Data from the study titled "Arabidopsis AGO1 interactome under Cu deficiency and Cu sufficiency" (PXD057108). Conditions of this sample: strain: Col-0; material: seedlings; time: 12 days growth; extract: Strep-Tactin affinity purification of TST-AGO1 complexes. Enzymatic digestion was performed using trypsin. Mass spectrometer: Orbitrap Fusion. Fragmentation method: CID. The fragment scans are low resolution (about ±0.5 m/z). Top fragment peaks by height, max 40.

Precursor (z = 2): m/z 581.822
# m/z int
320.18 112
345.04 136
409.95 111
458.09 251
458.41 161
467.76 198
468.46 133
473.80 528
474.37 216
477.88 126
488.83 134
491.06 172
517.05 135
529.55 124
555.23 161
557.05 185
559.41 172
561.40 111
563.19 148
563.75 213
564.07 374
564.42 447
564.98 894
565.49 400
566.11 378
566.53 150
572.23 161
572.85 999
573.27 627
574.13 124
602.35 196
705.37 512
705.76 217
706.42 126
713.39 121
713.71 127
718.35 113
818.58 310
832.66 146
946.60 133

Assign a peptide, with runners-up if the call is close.
SEKITITNEK (0.98)

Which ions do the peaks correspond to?
409.95 -> y7²⁺; 458.41 -> b4; 473.80 -> y8²⁺; 559.41 -> b5; 572.85 -> prec-H2O²⁺; 705.37 -> y6; 818.58 -> y7; 946.60 -> y8